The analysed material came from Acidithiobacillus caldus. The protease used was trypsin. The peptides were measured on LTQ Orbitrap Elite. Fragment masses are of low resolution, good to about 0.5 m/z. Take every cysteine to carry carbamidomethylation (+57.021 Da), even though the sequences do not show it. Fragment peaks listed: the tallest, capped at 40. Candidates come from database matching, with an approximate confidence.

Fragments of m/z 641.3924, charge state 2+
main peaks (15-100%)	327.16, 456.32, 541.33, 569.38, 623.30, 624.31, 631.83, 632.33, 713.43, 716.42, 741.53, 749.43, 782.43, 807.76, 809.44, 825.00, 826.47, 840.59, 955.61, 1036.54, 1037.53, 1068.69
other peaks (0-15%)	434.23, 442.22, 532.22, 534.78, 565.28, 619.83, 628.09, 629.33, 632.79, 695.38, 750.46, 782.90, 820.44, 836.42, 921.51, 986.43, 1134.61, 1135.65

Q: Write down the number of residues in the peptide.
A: 12 residues in total.

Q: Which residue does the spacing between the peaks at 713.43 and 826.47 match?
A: The spacing comes out at 113.04. That corresponds to leucine or isoleucine (L/I), residue mass 113.08.

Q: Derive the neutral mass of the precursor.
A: The expression (m/z − 1.00728) × 2 evaluates to 1280.770 Da.

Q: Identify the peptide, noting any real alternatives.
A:
1. NVLDVTAIPVLK	near certain

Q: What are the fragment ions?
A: 456.32 -> y4; 569.38 -> y5; 741.53 -> y7; 840.59 -> y8; 955.61 -> y9; 1068.69 -> y10; 534.78 -> y10^2; 327.16 -> b3; 442.22 -> b4; 541.33 -> b5; 713.43 -> b7; 826.47 -> b8; 1135.65 -> b11; 695.38 -> b7-H2O; 809.44 -> b8-NH3; 632.33 -> parent-H2O^2

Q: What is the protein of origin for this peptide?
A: 3-deoxy-7-phosphoheptulonate synthase (BAE27_06605, A0A1E7YZJ6), residues 249 to 260.

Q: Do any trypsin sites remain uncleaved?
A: Missed cleavages: none.

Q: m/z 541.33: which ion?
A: The signal at m/z 541.33 is annotated b5: the first 5 residues (NVLDV), charge 1+.

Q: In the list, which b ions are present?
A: b3, b4, b5, b7, b8 and b11.